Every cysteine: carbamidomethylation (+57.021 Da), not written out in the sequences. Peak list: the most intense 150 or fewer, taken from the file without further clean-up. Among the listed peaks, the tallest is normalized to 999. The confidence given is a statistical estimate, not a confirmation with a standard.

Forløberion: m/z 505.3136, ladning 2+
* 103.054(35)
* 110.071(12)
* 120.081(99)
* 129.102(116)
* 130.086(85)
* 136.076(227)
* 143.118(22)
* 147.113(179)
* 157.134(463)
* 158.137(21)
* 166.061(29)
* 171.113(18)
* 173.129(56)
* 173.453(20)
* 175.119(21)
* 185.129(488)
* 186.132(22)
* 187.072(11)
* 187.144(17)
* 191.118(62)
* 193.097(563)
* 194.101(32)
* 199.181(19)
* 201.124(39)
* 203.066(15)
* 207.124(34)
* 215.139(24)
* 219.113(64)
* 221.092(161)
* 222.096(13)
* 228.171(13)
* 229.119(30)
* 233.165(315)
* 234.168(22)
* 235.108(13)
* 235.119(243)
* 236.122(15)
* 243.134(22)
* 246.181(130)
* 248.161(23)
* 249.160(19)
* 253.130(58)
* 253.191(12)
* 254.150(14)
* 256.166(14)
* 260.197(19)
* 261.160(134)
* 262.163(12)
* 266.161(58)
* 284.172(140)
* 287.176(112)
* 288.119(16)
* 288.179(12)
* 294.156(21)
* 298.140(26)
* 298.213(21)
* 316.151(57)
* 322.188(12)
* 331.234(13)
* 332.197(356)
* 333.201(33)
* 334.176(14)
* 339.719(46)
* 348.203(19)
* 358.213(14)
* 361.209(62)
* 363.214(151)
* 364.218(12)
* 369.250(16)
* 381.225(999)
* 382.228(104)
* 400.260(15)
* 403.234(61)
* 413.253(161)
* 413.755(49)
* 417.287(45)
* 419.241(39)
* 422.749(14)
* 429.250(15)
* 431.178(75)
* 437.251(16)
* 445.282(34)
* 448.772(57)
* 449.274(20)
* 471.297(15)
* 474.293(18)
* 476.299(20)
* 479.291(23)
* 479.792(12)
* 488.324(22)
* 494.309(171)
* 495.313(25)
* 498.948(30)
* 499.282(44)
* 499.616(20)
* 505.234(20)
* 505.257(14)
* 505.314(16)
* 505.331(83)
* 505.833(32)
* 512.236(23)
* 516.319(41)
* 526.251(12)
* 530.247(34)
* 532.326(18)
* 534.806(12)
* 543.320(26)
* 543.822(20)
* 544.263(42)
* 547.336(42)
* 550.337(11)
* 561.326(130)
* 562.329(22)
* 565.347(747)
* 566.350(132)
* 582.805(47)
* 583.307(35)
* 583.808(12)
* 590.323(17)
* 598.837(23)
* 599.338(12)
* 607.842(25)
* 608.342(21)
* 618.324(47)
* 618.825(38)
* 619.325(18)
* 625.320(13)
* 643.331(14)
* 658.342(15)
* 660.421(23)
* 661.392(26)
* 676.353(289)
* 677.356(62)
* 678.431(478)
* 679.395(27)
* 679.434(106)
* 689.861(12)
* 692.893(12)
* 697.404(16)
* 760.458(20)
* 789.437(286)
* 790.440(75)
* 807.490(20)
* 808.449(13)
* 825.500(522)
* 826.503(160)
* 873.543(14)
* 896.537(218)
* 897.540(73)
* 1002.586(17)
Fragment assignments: 147.113: y1; 284.172: y2; 381.225: y3; 494.309: y4; 565.347: y5; 678.431: y6; 339.719: y6++; 825.500: y7; 413.253: y7++; 896.537: y8; 448.772: y8++; 185.129: b2; 332.197: b3; 445.282: b4; 516.319: b5; 129.102: y1-H2O; 130.086: y1-NH3; 266.161: y2-H2O; 363.214: y3-H2O; 476.299: y4-H2O; 157.134: a2; 417.287: a4; 488.324: a5; 505.314: precursor++; 191.118: internal AF-CO; 207.124: internal PH-CO; 219.113: internal AF; 233.165: internal FL-CO; 235.119: internal PH; 261.160: internal FL; 298.213: internal LAL; 348.203: internal LPH; 403.234: internal AFLA; 419.241: internal ALPH; 110.071: immonium H; 120.081: immonium F; 158.137: a2 isotope; 186.132: b2 isotope; 234.168: internal FL-CO isotope; 236.122: internal PH isotope; 262.163: internal FL isotope; 333.201: b3 isotope; 364.218: y3-H2O isotope; 382.228: y3 isotope; 413.755: y7++ isotope; 449.274: y8++ isotope; 495.313: y4 isotope; 566.350: y5 isotope; 679.434: y6 isotope; 826.503: y7 isotope; 897.540: y8 isotope
Assignment: LAFLALPHK (99%)
Modified residues: none; Theoretical neutral mass: 1008.6120 Da; Precursor mass error: +0.6 ppm; Protein match: N-acetyl-gamma-glutamyl-phosphate reductase (argC, A0AA86DYD9); Taxon: Sulfurospirillum multivorans
Likely interfering peptide: GYLDSIDVK [z=2] - 221.092: b2; 246.181: y2; 334.176: b3; 361.209: y3; 474.293: y4; 561.326: y5; 676.353: y6; 789.437: y7

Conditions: Species in the dataset: Sulfurospirillum multivorans and Sulfurospirillum cavolei NBRC 109482. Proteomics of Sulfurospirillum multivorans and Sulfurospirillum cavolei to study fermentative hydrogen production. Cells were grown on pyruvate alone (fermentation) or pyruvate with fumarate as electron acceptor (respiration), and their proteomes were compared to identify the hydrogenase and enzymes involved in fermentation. Sample details: material: cells; extract: crude extract, short SDS gel cleanup. The enzyme used for digestion was trypsin. How were the spectra acquired? On Orbitrap Fusion, using HCD.